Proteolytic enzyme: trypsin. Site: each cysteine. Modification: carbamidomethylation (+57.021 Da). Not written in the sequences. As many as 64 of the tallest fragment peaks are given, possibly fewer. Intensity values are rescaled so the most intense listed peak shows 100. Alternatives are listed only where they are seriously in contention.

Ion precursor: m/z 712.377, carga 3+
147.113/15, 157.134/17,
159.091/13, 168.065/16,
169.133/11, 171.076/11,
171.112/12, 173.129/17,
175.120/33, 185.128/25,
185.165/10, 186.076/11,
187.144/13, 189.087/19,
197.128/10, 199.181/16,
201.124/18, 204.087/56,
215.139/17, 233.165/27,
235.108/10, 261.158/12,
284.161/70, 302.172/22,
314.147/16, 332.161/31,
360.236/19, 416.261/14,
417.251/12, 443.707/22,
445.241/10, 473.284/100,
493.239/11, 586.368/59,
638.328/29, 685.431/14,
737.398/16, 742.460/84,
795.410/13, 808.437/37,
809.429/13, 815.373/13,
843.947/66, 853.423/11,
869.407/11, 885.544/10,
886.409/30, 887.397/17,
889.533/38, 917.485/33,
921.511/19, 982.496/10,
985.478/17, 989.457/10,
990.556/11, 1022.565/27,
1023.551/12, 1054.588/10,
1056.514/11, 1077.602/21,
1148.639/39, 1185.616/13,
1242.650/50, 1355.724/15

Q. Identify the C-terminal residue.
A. K (lysine).

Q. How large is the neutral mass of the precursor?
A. The calculation (m/z − 1.00728) × 3 returns 2134.109 Da.

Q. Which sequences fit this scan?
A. STIFPSFIGYTIAVYDGRK (0.99)

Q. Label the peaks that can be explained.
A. b3-H2O 284.16, y15++ 843.95, y11 1242.65, y7 808.44, y16++ 917.49, internal-FPS 332.16, y5 638.33, y9 1022.57, b3 302.17, b2 189.09, y8 921.51, y3 360.24, y6 737.40, y12 1355.72, y1 147.11, y10 1185.62, b2-H2O 171.08

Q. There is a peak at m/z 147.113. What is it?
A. The peak at m/z 147.113 is assigned to y1, which represents the last residue (K), charge 1+.